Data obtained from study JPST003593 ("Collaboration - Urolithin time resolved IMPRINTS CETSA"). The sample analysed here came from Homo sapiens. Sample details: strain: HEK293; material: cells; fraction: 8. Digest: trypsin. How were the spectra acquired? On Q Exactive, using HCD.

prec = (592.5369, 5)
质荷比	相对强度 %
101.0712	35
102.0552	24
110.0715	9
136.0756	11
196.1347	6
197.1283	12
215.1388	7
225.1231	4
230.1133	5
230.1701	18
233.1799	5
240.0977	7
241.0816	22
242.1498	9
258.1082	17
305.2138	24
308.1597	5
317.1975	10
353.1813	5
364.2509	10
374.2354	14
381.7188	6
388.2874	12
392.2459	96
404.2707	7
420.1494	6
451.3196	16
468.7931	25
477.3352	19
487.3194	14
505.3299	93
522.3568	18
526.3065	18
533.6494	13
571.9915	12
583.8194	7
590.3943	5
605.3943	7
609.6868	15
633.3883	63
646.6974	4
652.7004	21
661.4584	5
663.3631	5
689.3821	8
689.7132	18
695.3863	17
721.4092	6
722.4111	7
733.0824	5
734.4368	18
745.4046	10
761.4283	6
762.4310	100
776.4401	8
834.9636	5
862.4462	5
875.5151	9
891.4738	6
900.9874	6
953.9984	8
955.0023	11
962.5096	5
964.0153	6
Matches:
1) (tmtpro)-SIQEIQELDK(tmtpro)DDESLRK(tmtpro), 0.99
Modified residues: a TMTpro tag on the N-terminus, a TMTpro tag on K10 and a TMTpro tag on K17
Molecular formula: C109[13C]21H219N27[15N]6O43
Calculated mass: 2957.6491 Da
Precursor mass error: -0.3 ppm
Bonds covered: 14 of 16
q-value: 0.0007
Observed mass: 2957.648 Da
Stretches of unproven order: S14-R16
Ions assigned: 762.43 is b4+, 392.25 is b1+, 505.33 is b2+, 633.39 is b3+, 101.07 is immonium Q, 468.79 is y5++, 102.06 is immonium E, 305.21 is cleaved tag, 652.70 is y11+++, 477.34 is a2+, 526.31 is y6++, 734.44 is a4+, 258.11 is int. QE, 695.39 is y12+++, 451.32 is y1+, 609.69 is y10+++, 487.32 is b2-H2O+, 533.65 is y8+++, 571.99 is y9+++, 364.25 is a1+, 745.40 is b4-NH3+, 875.52 is b5+, 242.15 is int. IQ, 404.27 is y4++, 240.10 is int. QE-H2O, 605.39 is a3+, 583.82 is y7++, 590.39 is y2-NH3+, 663.36 is int. DK(tmtpro)D, 230.11 is int. QE-CO, 733.08 is y13+++